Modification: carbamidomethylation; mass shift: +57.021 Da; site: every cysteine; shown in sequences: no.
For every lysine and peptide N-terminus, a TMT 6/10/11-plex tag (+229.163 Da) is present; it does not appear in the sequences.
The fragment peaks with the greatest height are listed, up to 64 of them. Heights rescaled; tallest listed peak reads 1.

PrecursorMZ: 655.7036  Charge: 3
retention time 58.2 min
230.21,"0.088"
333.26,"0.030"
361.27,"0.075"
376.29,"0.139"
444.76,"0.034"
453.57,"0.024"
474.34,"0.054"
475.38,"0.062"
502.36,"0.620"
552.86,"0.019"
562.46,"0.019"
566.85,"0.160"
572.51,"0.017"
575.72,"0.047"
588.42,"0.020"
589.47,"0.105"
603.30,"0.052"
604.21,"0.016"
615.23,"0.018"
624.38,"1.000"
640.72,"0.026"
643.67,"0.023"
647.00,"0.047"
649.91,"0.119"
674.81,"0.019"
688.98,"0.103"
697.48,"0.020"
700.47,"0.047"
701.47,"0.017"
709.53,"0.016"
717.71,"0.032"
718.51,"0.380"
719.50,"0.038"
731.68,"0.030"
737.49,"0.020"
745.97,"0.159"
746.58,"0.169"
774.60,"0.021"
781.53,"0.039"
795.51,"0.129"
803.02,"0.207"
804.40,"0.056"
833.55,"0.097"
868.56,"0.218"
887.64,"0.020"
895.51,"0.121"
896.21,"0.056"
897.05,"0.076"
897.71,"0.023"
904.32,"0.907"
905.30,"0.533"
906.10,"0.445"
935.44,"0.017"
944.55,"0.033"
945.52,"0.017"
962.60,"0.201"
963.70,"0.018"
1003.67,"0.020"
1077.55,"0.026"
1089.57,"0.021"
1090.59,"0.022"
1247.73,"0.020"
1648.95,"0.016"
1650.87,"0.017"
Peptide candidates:
#1 MLGKDEDENVK, 0.99
Modifications: only the fixed ones; Precursor error: +1.7 ppm; Explained intensity: 56%; Bonds covered: 9 of 10; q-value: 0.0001; Taxon: Homo sapiens; Observed mass: 1964.089 Da
Identified fragments: 624.38 (b7 2+), 502.36 (b5 2+), 718.51 (y4), 803.02 (y10 2+), 962.60 (y6), 746.58 (y9 2+), 566.85 (b6 2+), 745.97 (b9 2+), 376.29 (y1), 795.51 (b10 2+), 649.91 (precursor-H2O 3+), 589.47 (y3), 688.98 (b8 2+), 833.55 (y5), 361.27 (b1), 475.38 (y2), 474.34 (b2), 700.47 (y4-H2O), 719.50 (y4 isotope), 944.55 (y6-H2O), 333.26 (a1), 1077.55 (y7), 1003.67 (b5), 1247.73 (b7), 963.70 (y6 isotope), 945.52 (y6-H2O isotope), 701.47 (y4-H2O isotope)

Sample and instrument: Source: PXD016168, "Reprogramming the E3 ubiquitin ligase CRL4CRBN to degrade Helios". Sample from Homo sapiens. Conditions of this sample: run type: fraction series; strain: Jurkat; material: cells; health: T-cell acute lymphoblastic leukemia cell line; time: 4 hours; tmt channels: vehicle (DMSO) x3, ALV1 1 µM, ALV2 1 µM; fraction: 14. enzyme=trypsin. MS2 spectra: CID, acquired on Orbitrap Fusion Lumos. Fragment masses are of low resolution, good to about 0.5 m/z.